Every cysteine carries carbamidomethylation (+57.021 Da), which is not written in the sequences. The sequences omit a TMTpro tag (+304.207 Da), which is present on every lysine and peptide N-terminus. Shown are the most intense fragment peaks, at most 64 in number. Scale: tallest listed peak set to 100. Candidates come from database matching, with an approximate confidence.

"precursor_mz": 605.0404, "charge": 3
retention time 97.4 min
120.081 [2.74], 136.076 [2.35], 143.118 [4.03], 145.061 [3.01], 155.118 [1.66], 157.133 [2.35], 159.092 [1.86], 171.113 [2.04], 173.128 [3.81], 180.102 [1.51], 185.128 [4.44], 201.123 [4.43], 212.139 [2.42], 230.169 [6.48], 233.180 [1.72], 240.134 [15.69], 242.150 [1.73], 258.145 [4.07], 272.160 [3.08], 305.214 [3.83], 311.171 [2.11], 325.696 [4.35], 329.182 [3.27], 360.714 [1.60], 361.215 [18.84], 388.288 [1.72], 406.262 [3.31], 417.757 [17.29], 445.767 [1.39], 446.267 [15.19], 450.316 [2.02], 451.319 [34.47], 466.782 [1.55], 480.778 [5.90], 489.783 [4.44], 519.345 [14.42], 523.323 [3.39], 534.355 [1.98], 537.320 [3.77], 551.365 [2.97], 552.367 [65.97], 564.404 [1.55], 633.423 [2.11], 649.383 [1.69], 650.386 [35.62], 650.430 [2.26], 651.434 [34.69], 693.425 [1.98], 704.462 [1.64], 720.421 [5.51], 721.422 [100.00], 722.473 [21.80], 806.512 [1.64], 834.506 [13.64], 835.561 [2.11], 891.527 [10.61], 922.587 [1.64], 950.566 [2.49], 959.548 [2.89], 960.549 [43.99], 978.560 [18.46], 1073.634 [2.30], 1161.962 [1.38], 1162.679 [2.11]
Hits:
1. TLMALGSLAVTK 99%
Mass error: -2.5 ppm; Intensity explained: 79%; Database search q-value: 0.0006; Order not shown by the fragments: none
Labelled peaks:
120.081 [2.74] none, 136.076 [2.35] none, 143.118 [4.03] internal LG-28, 145.061 [3.01] internal GS, 155.118 [1.66] none, 157.133 [2.35] internal AL-28, 159.092 [1.86] none, 171.113 [2.04] internal LG, 173.128 [3.81] internal SL-28, 180.102 [1.51] none, 185.128 [4.44] internal AL, 201.123 [4.43] internal SL, 212.139 [2.42] none, 230.169 [6.48] none, 233.180 [1.72] none, 240.134 [15.69] internal LGS-18, 242.150 [1.73] internal ALG, 258.145 [4.07] internal LGS, 272.160 [3.08] internal SLA, 305.214 [3.83] cleaved tag, 311.171 [2.11] none, 325.696 [4.35] none, 329.182 [3.27] internal ALGS, 360.714 [1.60] none, 361.215 [18.84] none, 388.288 [1.72] none, 406.262 [3.31] b1, 417.757 [17.29] none, 445.767 [1.39] none, 446.267 [15.19] none, 450.316 [2.02] none, 451.319 [34.47] y1, 466.782 [1.55] none, 480.778 [5.90] none, 489.783 [4.44] none, 519.345 [14.42] b2, 523.323 [3.39] none, 534.355 [1.98] y2-18, 537.320 [3.77] none, 551.365 [2.97] none, 552.367 [65.97] y2, 564.404 [1.55] none, 633.423 [2.11] y3-18, 649.383 [1.69] none, 650.386 [35.62] b3, 650.430 [2.26] none, 651.434 [34.69] y3, 693.425 [1.98] a4, 704.462 [1.64] y4-18, 720.421 [5.51] none, 721.422 [100.00] b4, 722.473 [21.80] y4, 806.512 [1.64] a5, 834.506 [13.64] b5, 835.561 [2.11] y5, 891.527 [10.61] b6, 922.587 [1.64] y6, 950.566 [2.49] a7, 959.548 [2.89] none, 960.549 [43.99] b7-18, 978.560 [18.46] b7, 1073.634 [2.30] b8-18, 1161.962 [1.38] none, 1162.679 [2.11] b9

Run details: The specimen is from Homo sapiens. The proteins had been digested by trypsin. Spectra from Orbitrap Exploris 480, fragmentation method HCD.